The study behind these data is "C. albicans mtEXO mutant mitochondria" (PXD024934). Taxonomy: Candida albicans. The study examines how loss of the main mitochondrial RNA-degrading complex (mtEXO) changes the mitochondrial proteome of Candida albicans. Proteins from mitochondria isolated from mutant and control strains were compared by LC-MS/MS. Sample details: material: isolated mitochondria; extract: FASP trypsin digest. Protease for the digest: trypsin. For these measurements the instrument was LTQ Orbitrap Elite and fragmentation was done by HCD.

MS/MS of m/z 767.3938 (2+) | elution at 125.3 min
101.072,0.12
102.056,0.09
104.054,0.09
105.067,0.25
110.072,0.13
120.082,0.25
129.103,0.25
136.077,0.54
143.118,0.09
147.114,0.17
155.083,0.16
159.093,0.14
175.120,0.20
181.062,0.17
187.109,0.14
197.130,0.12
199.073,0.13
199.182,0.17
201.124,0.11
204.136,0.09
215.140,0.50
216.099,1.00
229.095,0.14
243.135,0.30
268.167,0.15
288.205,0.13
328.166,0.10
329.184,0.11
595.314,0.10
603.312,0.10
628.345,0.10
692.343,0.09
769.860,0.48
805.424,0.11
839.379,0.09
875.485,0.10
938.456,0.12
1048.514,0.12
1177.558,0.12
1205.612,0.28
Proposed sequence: SQLPGIVEDYLDGK
Confidence: high, 99%
Lower-ranked matches: none in contention
Molecular formula: C68H108N16O24
Calculated monoisotopic mass: 1532.7722 Da
Matched intensity: 45%
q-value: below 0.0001
Taxon: Candida albicans
Precursor neutral mass: 1532.773 Da
Ion assignments:
y(1) 147.114
y(2) 204.136
y(5) 595.314
y(7) 839.379
y(8) 938.456
y(11) 1205.612
y(11)++ 603.312
b(2) 216.099
b(3) 329.184
y(1)-H2O 129.103
y(2)-NH3 187.109
b(2)-NH3 199.073
internal LPG 268.167
immonium Q 101.072
immonium E 102.056
immonium Y 136.077